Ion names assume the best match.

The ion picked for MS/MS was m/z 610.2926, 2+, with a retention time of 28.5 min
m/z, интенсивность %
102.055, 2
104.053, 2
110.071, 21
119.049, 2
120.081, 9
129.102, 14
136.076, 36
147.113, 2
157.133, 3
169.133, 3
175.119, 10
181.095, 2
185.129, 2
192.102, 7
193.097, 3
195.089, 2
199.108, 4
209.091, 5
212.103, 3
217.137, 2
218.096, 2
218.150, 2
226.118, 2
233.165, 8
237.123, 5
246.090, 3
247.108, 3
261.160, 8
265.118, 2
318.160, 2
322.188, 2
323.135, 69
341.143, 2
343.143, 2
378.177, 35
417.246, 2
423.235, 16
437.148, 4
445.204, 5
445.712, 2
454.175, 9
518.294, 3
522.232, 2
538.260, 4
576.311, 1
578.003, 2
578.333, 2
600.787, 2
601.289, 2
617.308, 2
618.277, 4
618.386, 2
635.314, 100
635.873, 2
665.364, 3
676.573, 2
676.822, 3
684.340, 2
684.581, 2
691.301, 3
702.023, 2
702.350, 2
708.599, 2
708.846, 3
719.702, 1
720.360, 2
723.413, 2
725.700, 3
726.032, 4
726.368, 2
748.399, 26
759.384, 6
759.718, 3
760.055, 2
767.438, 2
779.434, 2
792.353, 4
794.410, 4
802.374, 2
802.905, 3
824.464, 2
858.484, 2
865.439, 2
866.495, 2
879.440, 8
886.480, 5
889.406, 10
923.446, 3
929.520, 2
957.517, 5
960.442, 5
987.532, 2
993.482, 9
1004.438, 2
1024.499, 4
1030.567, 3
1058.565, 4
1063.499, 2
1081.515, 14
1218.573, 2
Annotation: 635.31 y5, 323.14 b3-18, 748.40 y6, 423.24 y3, 175.12 y1, 120.08 Imm-F, 993.48 y8, 454.18 b4-18, 879.44 y7, 209.09 b2-18, 538.26 y4, 199.11 a2, 246.09 NM internal, 212.10 PN internal, 318.16 y5^2, 343.14 PNM internal, 341.14 b3, 601.29 parent-18^2, 102.06 a1, 218.10 NM-28 internal, 104.05 Imm-M, 322.19 y2, 617.31 y5-18
Peptide: EPNMLPDTFR (high)
Explained intensity: 47%; Protein match: Prepilin-type N-terminal cleavage/methylation domain-containing protein (Amuc_0563, B2UPC3); Protein positions: 110-119; Protein's organism: Akkermansia muciniphila; Observed mass: 1218.571 Da; Stretches of unproven order: E1-P2

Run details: Sample origin: Akkermansia muciniphila ATCC BAA-835. The study examines how the gut bacterium Akkermansia muciniphila MucT adapts at the proteome level to dietary proanthocyanidins, with attention to iron acquisition and xenosiderophore uptake. Cultures were grown in basal medium with cranberry PACs, grape skin PACs, urolithin A or a vehicle control, in triplicate, and harvested after 12 and 21 hours. Experimental condition: strain: MucT (ATCC BAA-835); material: cells; medium: basal medium; treatment: vehicle control; time: 21 h. The peptides result from digestion with trypsin. For these measurements the instrument was Orbitrap Exploris 480 and fragmentation was done by HCD.